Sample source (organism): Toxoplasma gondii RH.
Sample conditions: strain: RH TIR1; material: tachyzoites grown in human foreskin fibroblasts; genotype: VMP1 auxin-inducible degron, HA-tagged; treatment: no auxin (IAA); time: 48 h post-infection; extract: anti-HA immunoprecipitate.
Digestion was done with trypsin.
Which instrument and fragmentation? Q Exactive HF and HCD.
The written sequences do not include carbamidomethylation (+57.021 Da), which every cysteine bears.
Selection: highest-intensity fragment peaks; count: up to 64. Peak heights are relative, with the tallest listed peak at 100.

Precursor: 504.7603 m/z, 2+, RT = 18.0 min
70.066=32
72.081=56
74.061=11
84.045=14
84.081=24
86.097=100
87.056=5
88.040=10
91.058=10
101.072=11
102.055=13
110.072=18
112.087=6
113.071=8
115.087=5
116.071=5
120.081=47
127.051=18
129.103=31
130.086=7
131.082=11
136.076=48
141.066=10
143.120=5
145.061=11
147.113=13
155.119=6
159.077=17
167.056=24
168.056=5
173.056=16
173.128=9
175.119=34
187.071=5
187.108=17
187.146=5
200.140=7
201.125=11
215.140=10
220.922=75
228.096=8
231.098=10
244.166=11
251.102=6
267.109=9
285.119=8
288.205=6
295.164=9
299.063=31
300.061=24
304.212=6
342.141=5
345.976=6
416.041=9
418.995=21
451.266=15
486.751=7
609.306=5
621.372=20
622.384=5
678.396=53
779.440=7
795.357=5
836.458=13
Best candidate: GDGTGGLYIR (0.99)
PTMs: none
Monoisotopic mass: 1007.5036 Da
Explained intensity: 33%
Backbone bonds with an ion: 7 of 9
Precursor neutral mass: 1007.506 Da
Annotated peaks:
70.066=32 (?)
72.081=56 (?)
74.061=11 (imm(T))
84.045=14 (?)
84.081=24 (?)
86.097=100 (imm(L/I))
87.056=5 (?)
88.040=10 (imm(D))
91.058=10 (?)
101.072=11 (?)
102.055=13 (?)
110.072=18 (?)
112.087=6 (imm(R-NH3))
113.071=8 (?)
115.087=5 (?)
116.071=5 (?)
120.081=47 (?)
127.051=18 (?)
129.103=31 (?)
130.086=7 (?)
131.082=11 (?)
136.076=48 (imm(Y))
141.066=10 (?)
143.120=5 (?)
145.061=11 (a2)
147.113=13 (?)
155.119=6 (?)
159.077=17 (?)
167.056=24 (?)
168.056=5 (?)
173.056=16 (b2)
173.128=9 (?)
175.119=34 (y1)
187.071=5 (?)
187.108=17 (?)
187.146=5 (?)
200.140=7 (?)
201.125=11 (?)
215.140=10 (?)
220.922=75 (?)
228.096=8 (?)
231.098=10 (?)
244.166=11 (?)
251.102=6 (?)
267.109=9 (?)
285.119=8 (?)
288.205=6 (y2)
295.164=9 (?)
299.063=31 (?)
300.061=24 (?)
304.212=6 (?)
342.141=5 (?)
345.976=6 (?)
416.041=9 (?)
418.995=21 (?)
451.266=15 (y3)
486.751=7 (?)
609.306=5 (?)
621.372=20 (y5)
622.384=5 (?)
678.396=53 (y6)
779.440=7 (y7)
795.357=5 (?)
836.458=13 (y8)